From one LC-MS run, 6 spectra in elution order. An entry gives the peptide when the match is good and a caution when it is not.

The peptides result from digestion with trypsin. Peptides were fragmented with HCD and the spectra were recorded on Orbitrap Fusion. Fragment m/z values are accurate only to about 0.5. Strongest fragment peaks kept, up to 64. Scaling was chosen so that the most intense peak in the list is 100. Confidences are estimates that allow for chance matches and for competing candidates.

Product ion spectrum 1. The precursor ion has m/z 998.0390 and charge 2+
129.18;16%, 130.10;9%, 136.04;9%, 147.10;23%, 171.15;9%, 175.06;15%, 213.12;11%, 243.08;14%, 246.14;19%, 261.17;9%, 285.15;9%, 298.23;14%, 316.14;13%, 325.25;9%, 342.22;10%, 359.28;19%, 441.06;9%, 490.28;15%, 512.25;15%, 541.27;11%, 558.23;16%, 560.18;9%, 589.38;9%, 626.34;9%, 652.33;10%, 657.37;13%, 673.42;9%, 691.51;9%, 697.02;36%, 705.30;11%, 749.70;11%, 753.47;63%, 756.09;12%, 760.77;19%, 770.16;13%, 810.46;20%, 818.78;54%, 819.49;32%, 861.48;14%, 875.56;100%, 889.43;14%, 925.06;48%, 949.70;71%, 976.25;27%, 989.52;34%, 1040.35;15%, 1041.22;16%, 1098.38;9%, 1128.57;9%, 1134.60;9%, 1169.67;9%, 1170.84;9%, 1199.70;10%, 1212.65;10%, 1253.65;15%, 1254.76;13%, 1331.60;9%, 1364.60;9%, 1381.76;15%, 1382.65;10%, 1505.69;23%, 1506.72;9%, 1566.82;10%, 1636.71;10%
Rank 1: VSELGQGAHVEREIMLVK - 0.99
Mods: none | Monoisotopic mass: 1994.0619 Da | Share of listed intensity explained: 47%
What each peak is: {"b16²⁺": 875.56, "b14²⁺": 753.47, "b15²⁺": 818.78, "b17²⁺": 925.06, "b13²⁺": 697.02, "b14": 1505.69, "y1": 147.10, "y3": 359.28, "y2": 246.14, "y4": 490.28, "y12": 1381.76, "y10": 1253.65, "b3-H2O": 298.23, "b9-H2O": 861.48, "b3": 316.14, "y10 iso1": 1254.76, "y3-NH3": 342.22, "b15": 1636.71, "y12 iso1": 1382.65, "y14": 1566.82, "b14 iso1": 1506.72, "y12²⁺": 691.51}

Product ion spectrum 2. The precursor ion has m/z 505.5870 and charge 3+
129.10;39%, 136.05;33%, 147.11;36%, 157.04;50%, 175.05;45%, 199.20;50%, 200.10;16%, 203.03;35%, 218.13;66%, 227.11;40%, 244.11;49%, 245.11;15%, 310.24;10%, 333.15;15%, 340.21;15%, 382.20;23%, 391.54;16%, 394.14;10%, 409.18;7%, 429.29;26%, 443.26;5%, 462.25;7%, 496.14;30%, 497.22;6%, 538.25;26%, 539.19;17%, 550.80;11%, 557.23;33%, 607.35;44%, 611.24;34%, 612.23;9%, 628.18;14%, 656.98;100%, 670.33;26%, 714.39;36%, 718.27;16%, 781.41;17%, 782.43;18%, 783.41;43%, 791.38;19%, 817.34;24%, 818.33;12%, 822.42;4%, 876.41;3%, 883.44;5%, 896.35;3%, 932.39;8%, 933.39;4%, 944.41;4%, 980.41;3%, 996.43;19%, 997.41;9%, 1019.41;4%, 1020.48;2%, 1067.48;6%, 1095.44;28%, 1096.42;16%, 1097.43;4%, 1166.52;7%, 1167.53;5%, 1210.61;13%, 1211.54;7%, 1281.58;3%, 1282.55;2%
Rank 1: SDVLRGYLDYDAK - 0.99
Mods: none | Monoisotopic mass: 1513.7413 Da | Share of listed intensity explained: 45%
What each peak is: {"y11²⁺": 656.98, "y2": 218.13, "a2": 175.05, "y10²⁺": 607.35, "y1-H2O": 129.10, "y1": 147.11, "y12²⁺": 714.39, "b2": 203.03, "y5": 611.24, "immonium Y": 136.05, "y4": 496.14, "b7": 791.38, "y3": 333.15, "b6": 628.18, "y9²⁺": 550.80, "y5 iso1": 612.23, "y4 iso1": 497.22, "b9": 1019.41, "y8": 944.41, "b9 iso1": 1020.48}

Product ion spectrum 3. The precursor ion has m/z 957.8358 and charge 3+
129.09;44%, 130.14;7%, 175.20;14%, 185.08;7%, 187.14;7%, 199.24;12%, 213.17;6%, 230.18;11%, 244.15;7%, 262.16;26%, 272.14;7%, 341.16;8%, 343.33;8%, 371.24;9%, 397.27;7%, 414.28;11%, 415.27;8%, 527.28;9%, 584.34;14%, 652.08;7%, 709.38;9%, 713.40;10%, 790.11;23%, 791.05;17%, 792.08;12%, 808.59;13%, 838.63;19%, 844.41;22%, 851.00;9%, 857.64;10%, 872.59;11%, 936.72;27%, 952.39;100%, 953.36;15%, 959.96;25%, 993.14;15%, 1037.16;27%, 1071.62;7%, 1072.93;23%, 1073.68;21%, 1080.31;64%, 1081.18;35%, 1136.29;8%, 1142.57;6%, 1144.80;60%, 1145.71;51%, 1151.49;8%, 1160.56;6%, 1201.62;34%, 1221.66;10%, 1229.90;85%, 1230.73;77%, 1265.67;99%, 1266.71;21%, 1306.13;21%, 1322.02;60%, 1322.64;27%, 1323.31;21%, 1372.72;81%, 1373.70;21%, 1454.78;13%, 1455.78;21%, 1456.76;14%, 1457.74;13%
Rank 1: KTLAGLESSIQQGQQQLSELRANESR - 0.45; KTIAGLESSIQQGQQQLSELRANESR - 0.45
What each peak is for the first candidate: {"y22²⁺": 1229.90, "y19²⁺": 1080.31, "y20²⁺": 1144.80, "y24²⁺": 1322.02, "y16²⁺": 936.72, "y2": 262.16, "b22³⁺": 790.11, "b24²⁺": 1306.13, "y17²⁺": 993.14, "b6": 584.34, "y1": 175.20, "y14²⁺": 808.59, "b4": 414.28, "b2": 230.18, "y15²⁺": 872.59, "b7": 713.40, "b3": 343.33, "y2-H2O": 244.15, "y11²⁺": 652.08, "b4-NH3": 397.27, "b2-NH3": 213.17}

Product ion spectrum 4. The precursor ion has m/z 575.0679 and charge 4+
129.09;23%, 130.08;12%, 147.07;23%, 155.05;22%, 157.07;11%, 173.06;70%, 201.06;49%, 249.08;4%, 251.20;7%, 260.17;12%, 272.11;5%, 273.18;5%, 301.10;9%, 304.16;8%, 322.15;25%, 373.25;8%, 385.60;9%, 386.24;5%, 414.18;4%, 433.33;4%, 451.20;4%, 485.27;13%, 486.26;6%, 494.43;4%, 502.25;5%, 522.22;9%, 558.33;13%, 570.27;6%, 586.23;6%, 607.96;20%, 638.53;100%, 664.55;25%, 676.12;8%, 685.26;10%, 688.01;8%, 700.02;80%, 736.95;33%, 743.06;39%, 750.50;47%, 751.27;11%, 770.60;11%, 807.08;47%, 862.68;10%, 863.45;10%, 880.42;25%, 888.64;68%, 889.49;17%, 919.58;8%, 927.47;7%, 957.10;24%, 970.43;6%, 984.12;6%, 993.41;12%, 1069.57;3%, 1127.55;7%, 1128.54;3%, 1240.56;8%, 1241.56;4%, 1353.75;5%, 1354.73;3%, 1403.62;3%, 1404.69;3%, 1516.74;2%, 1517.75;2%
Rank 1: AEAIHYIGDLVQRTEVELLK - 0.99
Mods: none | Monoisotopic mass: 2296.2427 Da | Share of listed intensity explained: 71%
What each peak is: {"y16³⁺": 638.53, "y18³⁺": 700.02, "a2": 173.06, "y15²⁺": 888.64, "b2": 201.06, "y14²⁺": 807.08, "y13²⁺": 750.50, "y19³⁺": 743.06, "y19-H2O³⁺": 736.95, "y11²⁺": 664.55, "y16²⁺": 957.10, "y1": 147.07, "y1-H2O": 129.09, "y10²⁺": 607.96, "y9²⁺": 558.33, "y4-NH3": 485.27, "y2": 260.17, "b6": 685.26, "y5²⁺": 301.10, "b5": 522.22, "y17³⁺": 676.12, "y3": 373.25, "b9": 970.43, "y4-NH3 iso1": 486.26, "y4": 502.25, "b3": 272.11}

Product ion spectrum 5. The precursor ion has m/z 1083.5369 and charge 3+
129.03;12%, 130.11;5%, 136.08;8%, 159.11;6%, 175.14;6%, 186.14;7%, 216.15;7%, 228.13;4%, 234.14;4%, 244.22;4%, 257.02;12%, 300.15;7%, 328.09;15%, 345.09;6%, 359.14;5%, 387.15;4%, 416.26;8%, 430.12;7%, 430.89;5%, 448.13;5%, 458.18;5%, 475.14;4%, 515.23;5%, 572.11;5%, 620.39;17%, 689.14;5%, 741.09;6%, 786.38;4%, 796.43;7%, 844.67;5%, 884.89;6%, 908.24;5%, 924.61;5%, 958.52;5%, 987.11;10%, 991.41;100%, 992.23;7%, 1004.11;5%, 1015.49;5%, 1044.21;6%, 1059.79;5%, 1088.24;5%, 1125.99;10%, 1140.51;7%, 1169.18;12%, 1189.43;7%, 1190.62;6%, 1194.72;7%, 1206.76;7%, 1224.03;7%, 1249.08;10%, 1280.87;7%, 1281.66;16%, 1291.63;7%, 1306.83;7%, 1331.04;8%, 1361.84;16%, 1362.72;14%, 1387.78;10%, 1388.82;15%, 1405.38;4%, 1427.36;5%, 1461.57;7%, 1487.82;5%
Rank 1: AANAFDVDGETAAMLVSVAM(ox)NDDQPIAVLKR - 0.60; AANAFDVDGETAAM(ox)LVSVAMNDDQPIAVLKR - 0.25
What each peak is for the first candidate: {"b20²⁺": 991.41, "b4": 328.09, "b3²⁺": 129.03, "b3": 257.02, "y26²⁺": 1387.78, "y3": 416.26, "y24²⁺": 1280.87, "y7": 796.43, "y22²⁺": 1194.72, "y19²⁺": 1044.21, "y1": 175.14, "y4": 515.23, "y8": 924.61, "b6-H2O": 572.11, "b5-NH3": 458.18, "b7": 689.14, "b5": 475.14}

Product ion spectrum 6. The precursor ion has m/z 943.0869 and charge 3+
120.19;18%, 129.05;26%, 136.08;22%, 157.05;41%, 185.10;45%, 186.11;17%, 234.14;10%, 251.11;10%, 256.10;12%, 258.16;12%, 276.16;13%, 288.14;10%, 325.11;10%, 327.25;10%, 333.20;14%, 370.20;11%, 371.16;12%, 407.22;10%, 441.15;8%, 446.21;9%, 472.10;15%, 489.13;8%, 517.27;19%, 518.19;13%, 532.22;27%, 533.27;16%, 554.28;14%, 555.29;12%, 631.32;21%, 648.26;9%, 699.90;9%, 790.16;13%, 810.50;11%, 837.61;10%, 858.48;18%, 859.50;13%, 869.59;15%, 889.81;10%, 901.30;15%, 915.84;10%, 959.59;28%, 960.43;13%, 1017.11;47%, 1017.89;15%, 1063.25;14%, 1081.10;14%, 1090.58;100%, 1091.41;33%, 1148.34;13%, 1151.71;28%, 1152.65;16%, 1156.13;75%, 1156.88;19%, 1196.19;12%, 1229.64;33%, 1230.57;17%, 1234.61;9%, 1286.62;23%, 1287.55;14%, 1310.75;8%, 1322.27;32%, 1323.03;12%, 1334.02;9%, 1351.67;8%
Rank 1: ALANFMFDSDEAMVRIDMSEFMEK - 0.99
Mods: none | Monoisotopic mass: 2826.2373 Da | Share of listed intensity explained: 51%
What each peak is: {"y18²⁺": 1090.58, "y19²⁺": 1156.13, "y17²⁺": 1017.11, "b2": 185.10, "a2": 157.05, "y20²⁺": 1229.64, "y22²⁺": 1322.27, "y16²⁺": 959.59, "y21²⁺": 1286.62, "b6-NH3": 631.32, "b5": 517.27, "immonium F": 120.19, "y14²⁺": 858.48, "y7": 901.30, "y4": 554.28, "y2": 276.16, "b3": 256.10, "y2-H2O": 258.16, "b4": 370.20, "y15²⁺": 915.84, "y3": 407.22, "b6": 648.26}